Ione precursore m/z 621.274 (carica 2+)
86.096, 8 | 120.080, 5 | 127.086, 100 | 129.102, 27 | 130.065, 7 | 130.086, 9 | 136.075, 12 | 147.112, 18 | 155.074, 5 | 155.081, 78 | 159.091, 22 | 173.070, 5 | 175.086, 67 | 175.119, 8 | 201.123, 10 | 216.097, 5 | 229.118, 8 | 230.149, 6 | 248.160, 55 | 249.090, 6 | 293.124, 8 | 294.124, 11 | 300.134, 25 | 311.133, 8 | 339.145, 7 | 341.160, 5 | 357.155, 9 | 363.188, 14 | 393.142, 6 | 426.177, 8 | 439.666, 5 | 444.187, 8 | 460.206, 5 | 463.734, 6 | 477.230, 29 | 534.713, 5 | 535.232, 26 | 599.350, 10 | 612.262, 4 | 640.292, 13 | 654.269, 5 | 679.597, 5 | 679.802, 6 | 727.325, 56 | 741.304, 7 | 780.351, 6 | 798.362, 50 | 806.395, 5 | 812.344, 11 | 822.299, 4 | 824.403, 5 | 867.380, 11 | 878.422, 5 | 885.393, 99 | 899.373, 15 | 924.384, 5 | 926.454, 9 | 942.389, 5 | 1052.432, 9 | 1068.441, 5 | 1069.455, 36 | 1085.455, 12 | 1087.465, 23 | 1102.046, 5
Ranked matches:
1. GPW(ox)SASYNDTK (prob. 90%)
Mods: oxidation on W3
Formula: C54H76N14O20
Calculated mass: 1240.5360 Da
Share of listed intensity explained: 71%
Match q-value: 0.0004
Measured neutral mass: 1240.533 Da
Order not shown by the fragments: G1-P2
Interpreted peaks:
y1: 147.112
y2: 248.160
y3: 363.188
y4: 477.230
y5: 640.292
y6: 727.325
y7: 798.362
y8: 885.393
y9: 1087.465
b2: 155.081
b3: 357.155
b4: 444.187
y1-H2O: 129.102
y1-NH3: 130.086
y2-H2O: 230.149
y4-NH3: 460.206
y7-H2O: 780.351
y8-H2O: 867.380
y9-H2O: 1069.455
y9-H2O^2+: 535.232
b3-H2O: 339.145
b4-H2O: 426.177
a2: 127.086
internal-PW(ox): 300.134
internal-YND: 393.142
Imm-Y: 136.075
Imm-W: 159.091

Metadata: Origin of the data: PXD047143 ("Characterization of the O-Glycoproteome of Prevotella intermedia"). The analysed material came from Prevotella intermedia ATCC 25611 = DSM 20706. Cells lysed and fractionated; SDS-PAGE into 12 gel segments, in-gel trypsin digestion; Dionex UHPLC with Orbitrap Fusion Lumos, FAIMS, HCD/CID/ETD/EThcD. The sample: strain: ATCC 25611. Protease for the digest: trypsin. For these measurements the instrument was Orbitrap Fusion Lumos.